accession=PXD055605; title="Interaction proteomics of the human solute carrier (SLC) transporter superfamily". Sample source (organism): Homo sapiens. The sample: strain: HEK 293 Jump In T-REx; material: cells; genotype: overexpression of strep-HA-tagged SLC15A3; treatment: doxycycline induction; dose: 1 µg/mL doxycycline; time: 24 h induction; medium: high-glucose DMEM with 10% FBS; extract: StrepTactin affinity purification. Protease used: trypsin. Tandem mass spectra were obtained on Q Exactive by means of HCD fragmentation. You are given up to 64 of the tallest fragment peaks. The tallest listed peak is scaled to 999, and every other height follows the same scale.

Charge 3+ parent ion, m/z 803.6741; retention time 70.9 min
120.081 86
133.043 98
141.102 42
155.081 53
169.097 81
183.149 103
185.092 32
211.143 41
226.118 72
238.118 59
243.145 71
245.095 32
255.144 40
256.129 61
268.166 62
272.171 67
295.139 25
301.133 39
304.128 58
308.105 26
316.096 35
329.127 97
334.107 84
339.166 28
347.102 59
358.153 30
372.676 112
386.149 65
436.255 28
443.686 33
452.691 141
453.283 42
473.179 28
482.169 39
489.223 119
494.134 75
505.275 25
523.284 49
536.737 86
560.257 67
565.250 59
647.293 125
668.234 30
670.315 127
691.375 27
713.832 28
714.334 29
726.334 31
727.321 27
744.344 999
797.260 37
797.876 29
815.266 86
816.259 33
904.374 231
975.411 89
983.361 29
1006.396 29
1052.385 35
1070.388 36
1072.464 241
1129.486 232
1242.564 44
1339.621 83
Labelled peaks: y2 = 272.171, y4 = 489.223, y5 = 560.257, y6 = 647.293, y7 = 744.344, y7²⁺ = 372.676, y8 = 904.374, y8²⁺ = 452.691, y9 = 975.411, y10 = 1072.464, y10²⁺ = 536.737, y11 = 1129.486, y11²⁺ = 565.250, y12 = 1242.564, y13 = 1339.621, y13²⁺ = 670.315, y14²⁺ = 713.832, y16²⁺ = 797.876, b4 = 482.169, b6 = 668.234, b7 = 815.266, b9 = 983.361, b10 = 1070.388, y2-NH3 = 255.144, y7-H2O = 726.334, y7-NH3 = 727.321, y8-H2O²⁺ = 443.686, b3-H2O = 304.128, b7-H2O = 797.260, b10-CH4SO = 1006.396, b10-H2O = 1052.385, internal PA-CO = 141.102, internal GP = 155.081, internal PA = 169.097, internal PL-CO = 183.149, internal SP = 185.092, internal PL = 211.143, internal GPA = 226.118, internal PAS-H2O = 238.118, internal M(+15.99)P = 245.095, internal PAS = 256.129, internal PLG = 268.166, internal FC(+57.02) = 308.105, internal GEM(+15.99)-H2O = 316.096, internal PAC(+57.02) = 329.127, internal GEM(+15.99) = 334.107, internal C(+57.02)GE = 347.102, internal GPAC(+57.02) = 386.149, internal PLGPA = 436.255, internal PSAGC(+57.02) = 473.179, internal C(+57.02)GEM(+15.99) = 494.134, internal PASPLG = 523.284, imm. F = 120.081, imm. C(cam) = 133.043, y14²⁺ iso1 = 714.334
First choice: SSFC(+57.02)GEM(+15.99)PASPLGPAC(+57.02)PSAGC(+57.02)PR
Posterior probability: 99%
Precursor mass error: -0.5 ppm | Explained intensity: 94% | Protein match: Solute carrier family 15 member 3 (SLC15A3, Q8IY34) | Location: 128-150 | Stretches of unproven order: S1-C4, G5-E6, P8-A9, G20-C21, P22-R23